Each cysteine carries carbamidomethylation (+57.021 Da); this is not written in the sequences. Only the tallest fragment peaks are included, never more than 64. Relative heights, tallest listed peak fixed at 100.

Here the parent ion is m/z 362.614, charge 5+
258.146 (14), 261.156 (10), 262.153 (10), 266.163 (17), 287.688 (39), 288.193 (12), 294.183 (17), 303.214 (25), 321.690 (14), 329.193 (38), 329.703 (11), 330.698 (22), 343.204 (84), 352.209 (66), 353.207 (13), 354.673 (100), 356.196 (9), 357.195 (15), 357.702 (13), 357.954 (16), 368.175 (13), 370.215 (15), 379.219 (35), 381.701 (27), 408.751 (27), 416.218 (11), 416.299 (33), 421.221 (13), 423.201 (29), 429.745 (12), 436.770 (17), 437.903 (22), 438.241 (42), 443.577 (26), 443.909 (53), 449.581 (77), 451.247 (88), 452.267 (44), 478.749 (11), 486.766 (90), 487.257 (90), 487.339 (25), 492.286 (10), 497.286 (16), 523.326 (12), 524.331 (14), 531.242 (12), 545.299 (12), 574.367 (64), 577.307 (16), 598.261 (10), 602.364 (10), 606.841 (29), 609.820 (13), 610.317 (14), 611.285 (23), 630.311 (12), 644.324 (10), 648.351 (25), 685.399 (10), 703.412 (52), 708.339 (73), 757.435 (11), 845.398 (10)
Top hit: GQVLAKPGSITPHTKFK - fairly high
Mods: none
Monoisotopic mass: 1808.0309 Da
Share of listed intensity explained: 9%
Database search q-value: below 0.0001
Order not shown by the fragments: G1-K6, P7-I10, T14-K15, F16-K17
Explained peaks:
- 294.18: y2
- 523.33: y4
- 330.70: y5²⁺
- 757.44: y6
- 379.22: y6²⁺
- 429.75: y7²⁺
- 606.84: y11²⁺
- 321.69: y5-H2O²⁺
- 370.22: y6-H2O²⁺
Another precursor seems to contribute: VKEGESIESALKR (4+), giving y2 303.21, y3 416.30, y4 487.34, y5 574.37, b6 630.31, y6 703.41

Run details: The sample is from Myxococcus xanthus DK 1622. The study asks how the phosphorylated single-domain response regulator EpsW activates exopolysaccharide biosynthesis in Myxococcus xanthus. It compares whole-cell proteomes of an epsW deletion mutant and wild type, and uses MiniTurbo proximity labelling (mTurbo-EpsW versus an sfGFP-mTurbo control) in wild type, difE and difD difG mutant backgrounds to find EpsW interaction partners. Conditions of this sample: strain: DK1622 background; material: cells. Proteins were cut into peptides with trypsin. Setup: Orbitrap Exploris 480, HCD.